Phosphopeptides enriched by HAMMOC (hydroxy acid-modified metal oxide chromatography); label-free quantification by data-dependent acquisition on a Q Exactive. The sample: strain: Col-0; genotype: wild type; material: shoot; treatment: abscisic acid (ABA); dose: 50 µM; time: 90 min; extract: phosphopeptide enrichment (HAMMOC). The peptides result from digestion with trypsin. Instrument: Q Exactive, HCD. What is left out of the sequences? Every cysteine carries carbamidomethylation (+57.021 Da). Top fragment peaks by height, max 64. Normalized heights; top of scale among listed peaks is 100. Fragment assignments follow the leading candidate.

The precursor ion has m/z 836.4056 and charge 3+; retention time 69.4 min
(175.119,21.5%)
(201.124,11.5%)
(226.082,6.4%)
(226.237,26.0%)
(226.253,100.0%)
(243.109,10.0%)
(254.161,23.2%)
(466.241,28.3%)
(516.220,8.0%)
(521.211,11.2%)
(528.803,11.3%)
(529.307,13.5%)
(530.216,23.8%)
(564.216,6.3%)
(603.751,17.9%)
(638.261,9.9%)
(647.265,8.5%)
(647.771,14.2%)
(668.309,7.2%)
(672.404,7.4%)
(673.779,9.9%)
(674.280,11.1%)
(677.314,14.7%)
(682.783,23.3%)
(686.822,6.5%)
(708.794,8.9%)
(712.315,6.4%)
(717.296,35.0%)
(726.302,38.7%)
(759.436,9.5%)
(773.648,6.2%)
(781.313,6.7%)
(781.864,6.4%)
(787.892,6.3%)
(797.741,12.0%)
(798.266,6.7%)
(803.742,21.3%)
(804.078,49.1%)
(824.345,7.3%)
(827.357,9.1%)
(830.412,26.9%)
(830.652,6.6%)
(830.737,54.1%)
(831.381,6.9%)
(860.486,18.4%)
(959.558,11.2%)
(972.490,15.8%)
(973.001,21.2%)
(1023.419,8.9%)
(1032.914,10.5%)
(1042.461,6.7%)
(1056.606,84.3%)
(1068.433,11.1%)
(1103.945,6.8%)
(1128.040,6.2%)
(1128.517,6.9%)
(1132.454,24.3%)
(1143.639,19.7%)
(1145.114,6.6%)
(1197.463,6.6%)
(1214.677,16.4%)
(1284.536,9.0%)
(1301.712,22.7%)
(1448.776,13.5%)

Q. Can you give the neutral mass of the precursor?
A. 2506.195 Da [(m/z − 1.00728) × 3].

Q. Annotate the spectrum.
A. y1 = 175.119 | int. VT = 201.124 | b2 = 254.161 | b4-H3PO4 = 466.241 | b9-H2O²⁺ = 521.211 | y10²⁺ = 528.803 | y10²⁺ 13C = 529.307 | b9²⁺ = 530.216 | b4 = 564.216 | b10²⁺ = 603.751 | b11-H2O²⁺ = 638.261 | b11²⁺ = 647.265 | y6 = 672.404 | b12-H2O²⁺ = 673.779 | b12-H2O²⁺ 13C = 674.280 | b13-H3PO4²⁺ = 677.314 | b12²⁺ = 682.783 | b13-H2O²⁺ = 717.296 | b13²⁺ = 726.302 | y7 = 759.436 | prec-H3PO4³⁺ = 803.742 | prec-H3PO4³⁺ 13C = 804.078 | y8 = 860.486 | y9 = 959.558 | y19²⁺ = 972.490 | y10 = 1056.606 | y11 = 1143.639 | y12 = 1214.677 | y13 = 1301.712 | y14 = 1448.776

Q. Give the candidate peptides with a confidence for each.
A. RPET(+79.97)PSSSHFSASPVTSSSPLLR
Confidence in the match: highly likely, 95%

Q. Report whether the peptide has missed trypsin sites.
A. None.

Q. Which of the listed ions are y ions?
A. y1, y6, y7, y8, y9, y10, y11, y12, y13, y14 and y19.

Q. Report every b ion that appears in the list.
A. b2, b4, b9, b10, b11, b12 and b13.

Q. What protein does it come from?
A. Kinesin-like protein KIN-7C, mitochondrial (KIN7C, Q8W5R6), residues 28 to 50 (other genes whose proteins hold it: 3).